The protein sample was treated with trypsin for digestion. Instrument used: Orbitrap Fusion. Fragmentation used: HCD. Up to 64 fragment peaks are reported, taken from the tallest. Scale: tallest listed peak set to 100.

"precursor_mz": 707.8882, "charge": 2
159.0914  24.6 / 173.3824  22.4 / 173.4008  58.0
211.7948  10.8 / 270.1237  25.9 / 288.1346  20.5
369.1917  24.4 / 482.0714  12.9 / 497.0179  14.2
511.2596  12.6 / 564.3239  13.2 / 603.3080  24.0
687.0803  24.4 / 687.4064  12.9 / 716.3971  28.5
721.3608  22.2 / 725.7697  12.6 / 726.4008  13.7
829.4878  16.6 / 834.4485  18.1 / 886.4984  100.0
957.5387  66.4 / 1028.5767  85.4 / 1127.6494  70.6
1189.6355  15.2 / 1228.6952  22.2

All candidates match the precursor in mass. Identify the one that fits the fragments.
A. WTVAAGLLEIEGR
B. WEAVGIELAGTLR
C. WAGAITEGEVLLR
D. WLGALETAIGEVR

A = WTVAAGLLEIEGR. The counts of b and y ions that match are 10 for A, 1 for B, 1 for C and 1 for D.

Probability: 0.99
Ion assignments: imm W 159.0914 | b2-H2O+ 270.1237 | b2+ 288.1346 | b3-H2O+ 369.1917 | b5-H2O+ 511.2596 | y11++ 564.3239 | y5+ 603.3080 | y6+ 716.3971 | y7+ 829.4878 | y8+ 886.4984 | y9+ 957.5387 | y10+ 1028.5767 | y11+ 1127.6494 | y12+ 1228.6952